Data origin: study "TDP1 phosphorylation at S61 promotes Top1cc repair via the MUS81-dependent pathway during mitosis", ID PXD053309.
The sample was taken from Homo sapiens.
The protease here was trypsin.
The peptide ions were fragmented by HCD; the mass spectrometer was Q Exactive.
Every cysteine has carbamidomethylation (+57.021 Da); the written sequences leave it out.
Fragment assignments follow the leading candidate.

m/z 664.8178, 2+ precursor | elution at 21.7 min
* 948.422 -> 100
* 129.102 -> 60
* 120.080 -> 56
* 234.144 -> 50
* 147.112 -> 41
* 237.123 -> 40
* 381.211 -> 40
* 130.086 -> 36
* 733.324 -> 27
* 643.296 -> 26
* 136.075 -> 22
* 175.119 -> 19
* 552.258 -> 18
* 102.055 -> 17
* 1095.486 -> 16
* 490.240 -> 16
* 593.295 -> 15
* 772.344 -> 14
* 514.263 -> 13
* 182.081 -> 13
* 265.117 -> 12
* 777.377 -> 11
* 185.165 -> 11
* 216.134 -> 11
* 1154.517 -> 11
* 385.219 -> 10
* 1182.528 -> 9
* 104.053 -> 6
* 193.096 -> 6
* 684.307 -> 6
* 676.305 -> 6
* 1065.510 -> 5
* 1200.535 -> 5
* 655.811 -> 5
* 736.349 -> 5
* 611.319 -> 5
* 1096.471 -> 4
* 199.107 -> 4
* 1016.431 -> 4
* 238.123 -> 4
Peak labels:
  104.05 imm(M)
  120.08 imm(F)
  129.10 y1-H2O
  130.09 y1-NH3
  136.08 imm(Y)
  147.11 y1
  216.13 y2-H2O
  234.14 y2
  237.12 a2
  265.12 b2
  381.21 y3
  552.26 b4
  593.30 y5
  655.81 p-H2O 2+
  736.35 b6
  777.38 y7
  948.42 b8
  1095.49 b9
  1182.53 b10
Proposed sequence: TYMRPSPDFSK
Reliability: 99%
Not ruled out: none found
Calculated monoisotopic mass: 1327.6231 Da; Error: -1.5 ppm; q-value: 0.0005; Protein: Tyrosyl-DNA phosphodiesterase 1 (TDP1, Q9NUW8); Protein positions: 496-506; Observed mass: 1327.621 Da; Residues the ladder does not order: T1-Y2, M3-R4, P5-S6, P7-D8